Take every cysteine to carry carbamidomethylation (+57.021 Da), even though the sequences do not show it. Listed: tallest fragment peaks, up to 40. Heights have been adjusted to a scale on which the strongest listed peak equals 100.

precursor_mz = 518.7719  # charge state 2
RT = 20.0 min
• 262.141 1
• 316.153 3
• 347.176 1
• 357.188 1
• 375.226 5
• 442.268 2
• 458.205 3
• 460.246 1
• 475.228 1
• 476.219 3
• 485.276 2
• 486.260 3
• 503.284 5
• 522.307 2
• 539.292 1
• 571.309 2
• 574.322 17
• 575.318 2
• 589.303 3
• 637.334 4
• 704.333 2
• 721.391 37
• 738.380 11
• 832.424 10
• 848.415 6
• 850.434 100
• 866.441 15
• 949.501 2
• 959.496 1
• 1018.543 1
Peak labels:
* 262.14 = y2 +DK
* 375.23 = y3 +L
* 503.28 = y4 +Q
* 574.32 = y5 +A
* 721.39 = y6 +F
* 850.43 = y7 +E
* 949.50 = y8 +V
* 316.15 = b3 +SVE
* 485.28 = y4-H2O
* 486.26 = y4-NH3
* 832.42 = y7-H2O
* 476.22 = internal-EFAQ
Candidate peptides:
1. SVEFAQLDK: 99%
Monoisotopic mass: 1035.5237 Da
Error: +5.4 ppm
Share of listed intensity explained: 75%
Bond coverage: 7 of 8
Neutral mass: 1035.529 Da
Cleavage: one end was not made by the enzyme

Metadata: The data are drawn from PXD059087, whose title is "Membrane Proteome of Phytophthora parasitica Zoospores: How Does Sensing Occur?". The sample under study is from Phytophthora nicotianae. Flagella and cell bodies separated, membrane proteins enriched (Mem-PER kit), SDS-PAGE gel bands trypsin-digested, C18 desalted; nanoElute C18 Aurora column, timsTOF Pro, positive DDA-PASEF, PEAKS label-free quantification. The sample was digested using trypsin. The instrument was timsTOF Pro.